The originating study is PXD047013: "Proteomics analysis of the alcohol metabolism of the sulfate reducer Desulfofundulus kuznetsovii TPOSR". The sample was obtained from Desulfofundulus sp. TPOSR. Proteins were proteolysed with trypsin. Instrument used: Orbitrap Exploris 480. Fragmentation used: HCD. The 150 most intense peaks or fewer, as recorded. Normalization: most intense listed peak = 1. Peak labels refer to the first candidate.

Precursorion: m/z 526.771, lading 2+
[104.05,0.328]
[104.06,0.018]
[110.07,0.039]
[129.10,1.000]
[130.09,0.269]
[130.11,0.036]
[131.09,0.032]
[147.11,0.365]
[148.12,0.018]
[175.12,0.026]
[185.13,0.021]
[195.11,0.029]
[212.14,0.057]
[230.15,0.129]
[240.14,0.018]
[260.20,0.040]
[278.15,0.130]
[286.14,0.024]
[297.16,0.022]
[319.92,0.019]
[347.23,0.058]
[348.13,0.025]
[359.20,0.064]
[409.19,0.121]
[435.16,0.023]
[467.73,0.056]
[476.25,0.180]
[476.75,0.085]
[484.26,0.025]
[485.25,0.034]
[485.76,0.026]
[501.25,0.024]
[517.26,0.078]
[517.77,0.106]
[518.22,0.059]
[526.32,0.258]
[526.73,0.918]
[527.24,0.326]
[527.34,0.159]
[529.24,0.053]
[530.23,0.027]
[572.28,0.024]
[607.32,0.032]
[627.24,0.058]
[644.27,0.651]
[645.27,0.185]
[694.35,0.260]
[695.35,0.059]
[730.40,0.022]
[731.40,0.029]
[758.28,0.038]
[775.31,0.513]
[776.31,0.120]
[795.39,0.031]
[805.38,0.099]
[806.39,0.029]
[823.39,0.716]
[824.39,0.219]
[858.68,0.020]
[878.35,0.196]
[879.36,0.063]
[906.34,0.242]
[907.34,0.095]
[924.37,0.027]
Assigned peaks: 147.11 (y1 +K); 260.20 (y2 +I); 347.23 (y3 +S); 607.32 (y5 +ME); 694.35 (y6 +S); 823.39 (y7 +E); 476.25 (y8 2+ +K); 230.15 (b2 +TK); 359.20 (b3 +E); 129.10 (y1-H2O); 130.09 (y1-NH3); 805.38 (y7-H2O); 467.73 (y8-NH3 2+); 212.14 (b2-H2O); 517.77 (precursor-H2O 2+); 348.13 (internal ESM); 435.16 (internal SMES); 104.05 (imm. M); 130.11 (y1-H2O iso1); 131.09 (y1-NH3 iso1); 148.12 (y1 iso1); 476.75 (y8 2+ iso1); 695.35 (y6 iso1); 806.39 (y7-H2O iso1); 824.39 (y7 iso1)
Candidate sequences:
#1 TKESMESIK: 0.99
Chemical formula: C43H77N11O17S | Monoisotopic mass: 1051.5220 Da | From protein: ATP-dependent protease ClpP, protease subunit (SAMN02745219_00330, A0A1M6B716) | Residues: 50-58 | Neutral mass: 1051.527 Da